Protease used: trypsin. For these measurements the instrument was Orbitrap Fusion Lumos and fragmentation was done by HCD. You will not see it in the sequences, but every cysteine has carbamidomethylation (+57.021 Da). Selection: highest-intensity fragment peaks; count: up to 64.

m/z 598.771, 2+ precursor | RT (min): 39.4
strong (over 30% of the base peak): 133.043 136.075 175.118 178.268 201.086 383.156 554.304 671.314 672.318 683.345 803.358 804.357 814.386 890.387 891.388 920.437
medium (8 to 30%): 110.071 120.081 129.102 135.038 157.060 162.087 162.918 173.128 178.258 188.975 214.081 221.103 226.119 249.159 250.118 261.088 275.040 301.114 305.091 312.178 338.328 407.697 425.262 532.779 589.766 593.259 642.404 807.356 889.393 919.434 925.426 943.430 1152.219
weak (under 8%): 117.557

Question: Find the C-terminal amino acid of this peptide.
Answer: Arginine, R.

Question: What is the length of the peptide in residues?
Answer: The peptide is 10 residues long.

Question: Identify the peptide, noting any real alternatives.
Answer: [-17.0265]-QAAEMEELHR (99%)

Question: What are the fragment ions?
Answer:
y1 175.118
y2 312.178
y3 425.262
y4 554.304
y5 683.345
y6 814.386
y6(2+) 407.697
y7 943.430
b4 383.156
y7-H2O 925.426
a3 226.119
prec-H2O(2+) 589.766
H immonium 110.071

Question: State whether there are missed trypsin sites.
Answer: No site was missed.

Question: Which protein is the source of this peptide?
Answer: Protein piccolo (PCLO, A0A8I5NH78, Papio anubis), residues 1812 to 1821; the same sequence is also encoded elsewhere (other genes: 1).